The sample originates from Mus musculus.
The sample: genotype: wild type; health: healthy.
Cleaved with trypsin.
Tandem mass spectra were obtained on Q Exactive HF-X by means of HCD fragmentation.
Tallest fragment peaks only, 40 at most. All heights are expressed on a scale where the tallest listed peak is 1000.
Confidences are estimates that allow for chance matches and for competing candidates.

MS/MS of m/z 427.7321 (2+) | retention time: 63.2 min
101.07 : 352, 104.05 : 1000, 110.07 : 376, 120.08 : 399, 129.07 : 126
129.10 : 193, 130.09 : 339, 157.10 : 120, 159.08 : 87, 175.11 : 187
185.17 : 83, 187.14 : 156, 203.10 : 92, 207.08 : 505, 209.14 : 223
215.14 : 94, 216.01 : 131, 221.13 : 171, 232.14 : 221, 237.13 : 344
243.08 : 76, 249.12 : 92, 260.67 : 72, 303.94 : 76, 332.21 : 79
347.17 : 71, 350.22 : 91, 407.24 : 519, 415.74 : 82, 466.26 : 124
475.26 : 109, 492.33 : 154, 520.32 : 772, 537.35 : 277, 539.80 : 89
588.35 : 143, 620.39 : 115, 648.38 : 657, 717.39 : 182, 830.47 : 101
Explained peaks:
mz,ion
101.07,Imm-Q
104.05,Imm-M
110.07,Imm-H
207.08,y(2)
209.14,a(2)
237.13,b(2)
260.67,b(5)^2+
332.21,b(3)-18
407.24,b(4)
492.33,a(5)
520.32,b(5)
620.39,a(6)
648.38,b(6)
Top candidate: HVIGLQMG (prob. 0.99)
Precursor mass error: +1.9 ppm
Share of listed intensity explained: 57%
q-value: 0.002
Specificity: one end was not made by the enzyme
Stretches of unproven order: H1-V2, I3-G4, M7-G8